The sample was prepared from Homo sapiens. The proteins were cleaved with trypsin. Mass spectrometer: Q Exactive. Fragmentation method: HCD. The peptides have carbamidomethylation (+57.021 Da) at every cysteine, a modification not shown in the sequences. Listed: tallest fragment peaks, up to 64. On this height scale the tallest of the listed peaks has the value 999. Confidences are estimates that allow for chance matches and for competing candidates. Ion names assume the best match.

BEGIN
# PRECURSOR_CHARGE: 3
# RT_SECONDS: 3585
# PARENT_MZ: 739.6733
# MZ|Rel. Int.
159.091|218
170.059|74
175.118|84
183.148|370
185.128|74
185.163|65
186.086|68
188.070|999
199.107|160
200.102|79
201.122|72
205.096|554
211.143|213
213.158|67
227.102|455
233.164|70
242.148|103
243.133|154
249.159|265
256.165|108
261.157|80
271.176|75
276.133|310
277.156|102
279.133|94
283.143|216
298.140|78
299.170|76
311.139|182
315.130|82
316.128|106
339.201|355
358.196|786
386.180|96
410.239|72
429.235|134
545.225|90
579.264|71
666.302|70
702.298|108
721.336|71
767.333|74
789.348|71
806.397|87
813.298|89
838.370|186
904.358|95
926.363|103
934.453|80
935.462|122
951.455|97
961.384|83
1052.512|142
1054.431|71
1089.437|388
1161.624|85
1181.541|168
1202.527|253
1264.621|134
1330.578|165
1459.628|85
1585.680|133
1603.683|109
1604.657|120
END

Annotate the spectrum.
immonium W = 159.091, y1+ = 205.096, a2+ = 249.159, y2+ = 276.133, b2+ = 277.156, int GQL = 299.170, int QEG = 315.130, int PIQ = 339.201, y3-H2O+ = 386.180, int PIQA = 410.239, b10++ = 545.225, b6+ = 702.298, b7+ = 789.348, b8+ = 904.358, b9+ = 961.384, b10+ = 1089.437, b11+ = 1202.527, b12+ = 1330.578, b13+ = 1459.628, b15-H2O+ = 1585.680, b15+ = 1603.683

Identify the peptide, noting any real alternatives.
* YLCGAHSDGQLQEGSPIQAW	0.99

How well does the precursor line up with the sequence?
theoretical_mz=739.6725; error=+1.1 ppm.